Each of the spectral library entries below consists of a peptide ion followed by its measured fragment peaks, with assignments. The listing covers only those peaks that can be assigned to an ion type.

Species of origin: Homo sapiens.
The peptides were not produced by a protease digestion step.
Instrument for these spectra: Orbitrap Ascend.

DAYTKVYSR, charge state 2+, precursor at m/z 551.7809
[136.076:9] imm(Y)
[159.077:2] a2
[175.119:1] y1
[230.150:2] internal TK
[350.135:2] b3
[425.215:5] y3
[451.183:2] b4
[524.283:9] y4
[652.378:10] y5
[678.346:1] b6
[753.426:19] y6
[916.489:17] y7
[969.516:1] y8-H2O
[987.527:8] y8
[1102.552:100] parent
Probability correct: 99%

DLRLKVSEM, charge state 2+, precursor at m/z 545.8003
[150.058:2] y1
[201.124:2] a2
[261.091:3] y2-H2O
[354.232:1] b6-H2O²⁺
[366.133:1] y3
[385.220:1] b3
[498.303:1] b4
[626.399:5] b5
[697.472:2] a6
[707.459:1] b6-H2O
[725.470:6] b6
[794.490:1] b7-H2O
[812.500:1] b7
[923.533:4] b8-H2O
[941.544:7] b8
[975.566:21] y8
[1090.594:100] parent
Probability correct: 99%